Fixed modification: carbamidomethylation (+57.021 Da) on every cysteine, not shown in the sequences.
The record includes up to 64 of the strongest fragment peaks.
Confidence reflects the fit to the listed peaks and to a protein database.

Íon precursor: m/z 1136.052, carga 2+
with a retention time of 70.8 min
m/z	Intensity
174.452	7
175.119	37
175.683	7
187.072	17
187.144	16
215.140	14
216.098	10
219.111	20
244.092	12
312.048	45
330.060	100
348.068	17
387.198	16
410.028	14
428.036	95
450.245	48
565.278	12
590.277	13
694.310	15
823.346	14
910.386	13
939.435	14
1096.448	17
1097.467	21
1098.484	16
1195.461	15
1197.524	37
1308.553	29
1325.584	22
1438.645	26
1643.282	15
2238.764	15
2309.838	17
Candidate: FAGETLTLLQTWSEEDFQR, 99%
Chemical formula: C102H151N25O34
Calculated monoisotopic mass: 2270.0855 Da
Share of listed intensity explained: 37%
Backbone bonds with an ion: 11 of 18
Measured neutral mass: 2270.089 Da
Order taken from the database: F1-A2, G3-L8, F17-Q18
Assignments:
mz,ion
175.12,y1+
219.11,b2+
450.25,y3+
565.28,y4+
694.31,y5+
823.35,y6+
910.39,y7+
1096.45,y8+
1197.52,y9+
1308.55,y10-NH3+
1325.58,y10+
1438.65,y11+

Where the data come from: Protease used: trypsin.